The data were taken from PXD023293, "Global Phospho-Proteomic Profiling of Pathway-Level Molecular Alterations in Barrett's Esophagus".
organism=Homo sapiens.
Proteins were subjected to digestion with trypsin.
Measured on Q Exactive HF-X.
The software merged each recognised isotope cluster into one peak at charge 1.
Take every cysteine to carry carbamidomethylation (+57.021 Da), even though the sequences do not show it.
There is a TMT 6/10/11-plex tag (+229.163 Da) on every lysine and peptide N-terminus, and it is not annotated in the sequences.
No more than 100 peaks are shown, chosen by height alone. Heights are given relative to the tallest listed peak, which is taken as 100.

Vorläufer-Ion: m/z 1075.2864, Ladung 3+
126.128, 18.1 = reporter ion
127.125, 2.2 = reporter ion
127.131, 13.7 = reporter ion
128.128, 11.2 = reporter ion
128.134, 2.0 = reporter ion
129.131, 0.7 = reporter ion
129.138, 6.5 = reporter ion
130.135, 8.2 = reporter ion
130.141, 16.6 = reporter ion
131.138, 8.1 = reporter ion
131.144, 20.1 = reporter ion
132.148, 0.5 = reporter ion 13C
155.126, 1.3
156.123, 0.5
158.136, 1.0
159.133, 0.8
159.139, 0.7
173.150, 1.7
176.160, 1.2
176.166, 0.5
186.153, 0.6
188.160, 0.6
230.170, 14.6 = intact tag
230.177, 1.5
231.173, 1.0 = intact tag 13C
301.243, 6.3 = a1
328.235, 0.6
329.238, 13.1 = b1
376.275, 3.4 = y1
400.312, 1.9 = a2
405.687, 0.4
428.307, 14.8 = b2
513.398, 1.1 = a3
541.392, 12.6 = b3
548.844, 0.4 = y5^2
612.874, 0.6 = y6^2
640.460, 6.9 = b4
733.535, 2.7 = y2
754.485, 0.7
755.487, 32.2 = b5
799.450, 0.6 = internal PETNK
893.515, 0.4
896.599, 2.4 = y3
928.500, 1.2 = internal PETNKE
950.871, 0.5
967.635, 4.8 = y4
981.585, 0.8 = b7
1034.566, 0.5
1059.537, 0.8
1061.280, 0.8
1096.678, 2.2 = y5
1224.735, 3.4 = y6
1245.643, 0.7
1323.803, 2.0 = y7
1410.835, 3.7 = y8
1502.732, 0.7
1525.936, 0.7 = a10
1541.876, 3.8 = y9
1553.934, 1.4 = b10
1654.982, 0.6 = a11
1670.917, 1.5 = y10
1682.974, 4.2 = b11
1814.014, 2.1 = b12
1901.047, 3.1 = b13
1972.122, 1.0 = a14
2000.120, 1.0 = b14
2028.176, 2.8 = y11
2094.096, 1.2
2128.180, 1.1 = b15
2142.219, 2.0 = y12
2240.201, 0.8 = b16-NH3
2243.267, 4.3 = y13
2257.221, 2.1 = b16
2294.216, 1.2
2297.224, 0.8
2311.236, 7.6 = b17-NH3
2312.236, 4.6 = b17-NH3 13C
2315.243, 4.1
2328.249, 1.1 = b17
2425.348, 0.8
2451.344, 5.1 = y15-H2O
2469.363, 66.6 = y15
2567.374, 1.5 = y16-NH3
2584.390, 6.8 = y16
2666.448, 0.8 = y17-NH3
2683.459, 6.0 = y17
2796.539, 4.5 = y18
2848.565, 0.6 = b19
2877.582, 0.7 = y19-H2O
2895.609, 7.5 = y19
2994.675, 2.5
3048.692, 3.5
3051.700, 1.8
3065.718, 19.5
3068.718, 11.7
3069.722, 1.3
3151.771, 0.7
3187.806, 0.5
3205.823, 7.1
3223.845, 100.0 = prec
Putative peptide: VVIVDPETNKEMSVQEAYKK (confidence 99%)
PTMs: only the fixed ones
Molecular formula: C133[13C]16H247N29[15N]4O42S
Monoisotopic mass: 3222.8345 Da
Error: +0.9 ppm
Share of listed intensity explained: 87%
Cleavages seen: 18 of 19
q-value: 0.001
Protein match: Desmoplakin (DSP, P15924)
Species: Homo sapiens
Precursor neutral mass: 3222.837 Da